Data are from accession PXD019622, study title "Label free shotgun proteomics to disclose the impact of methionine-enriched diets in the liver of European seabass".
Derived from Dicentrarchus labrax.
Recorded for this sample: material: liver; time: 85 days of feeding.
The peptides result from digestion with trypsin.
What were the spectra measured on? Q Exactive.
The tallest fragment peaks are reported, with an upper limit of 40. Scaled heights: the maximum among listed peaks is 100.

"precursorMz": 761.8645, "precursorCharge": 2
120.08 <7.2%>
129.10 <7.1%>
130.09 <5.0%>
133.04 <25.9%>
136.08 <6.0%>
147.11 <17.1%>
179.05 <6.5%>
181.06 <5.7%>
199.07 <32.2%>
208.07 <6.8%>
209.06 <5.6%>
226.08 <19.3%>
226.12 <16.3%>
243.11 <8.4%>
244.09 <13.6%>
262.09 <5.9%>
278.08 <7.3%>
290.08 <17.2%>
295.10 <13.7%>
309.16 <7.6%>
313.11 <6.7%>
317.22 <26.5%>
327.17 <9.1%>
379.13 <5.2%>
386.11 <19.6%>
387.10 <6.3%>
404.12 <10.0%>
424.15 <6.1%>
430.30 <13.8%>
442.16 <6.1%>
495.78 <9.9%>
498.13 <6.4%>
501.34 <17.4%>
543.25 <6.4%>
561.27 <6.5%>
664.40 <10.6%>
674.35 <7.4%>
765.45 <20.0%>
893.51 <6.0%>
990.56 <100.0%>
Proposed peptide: ENC[Carbamidomethyl]EPQTYAIGLK, firm, 99%
PTMs: carbamidomethylation on C3
Matched intensity: 76%
Bond coverage: 10 of 12
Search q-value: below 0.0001
Observed mass: 1521.714 Da
Order not fixed by the main ion series: E1-N2, G11-L12
Explained peaks:
129.10 y1-H2O
130.09 y1-NH3
133.04 imm(C(cam))
136.08 imm(Y)
147.11 y1
226.08 b2-H2O
226.12 PQ internal
244.09 b2
262.09 C[Carbamidomethyl]E-CO internal
290.08 C[Carbamidomethyl]E internal
309.16 PQT-H2O internal
317.22 y3
327.17 PQT internal
386.11 b3-H2O
387.10 b3-NH3
404.12 b3
430.30 y4
495.78 y9^2
501.34 y5
561.27 PQTYA internal
664.40 y6
674.35 PQTYAI internal
765.45 y7
893.51 y8
990.56 y9